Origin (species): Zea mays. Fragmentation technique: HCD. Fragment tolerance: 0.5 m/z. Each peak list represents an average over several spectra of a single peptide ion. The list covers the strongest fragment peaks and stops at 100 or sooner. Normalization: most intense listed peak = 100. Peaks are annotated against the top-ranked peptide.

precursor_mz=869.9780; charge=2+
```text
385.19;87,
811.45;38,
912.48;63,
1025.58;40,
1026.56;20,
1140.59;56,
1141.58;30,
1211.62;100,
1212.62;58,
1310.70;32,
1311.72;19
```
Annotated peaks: 385.19 y_3, 811.45 y_7, 912.48 y_8, 1025.58 y_9, 1026.56 y_9 isotope, 1140.59 y_10, 1141.58 y_10 isotope, 1211.62 y_11, 1212.62 y_11 isotope, 1310.70 y_12, 1311.72 y_12 isotope
Call: LEWVADLTANQIPLR (confident, 99%)
Modified residues: none
Theoretical neutral mass: 1737.9414 Da
Intensity explained: 100%
Bonds covered: 7 of 14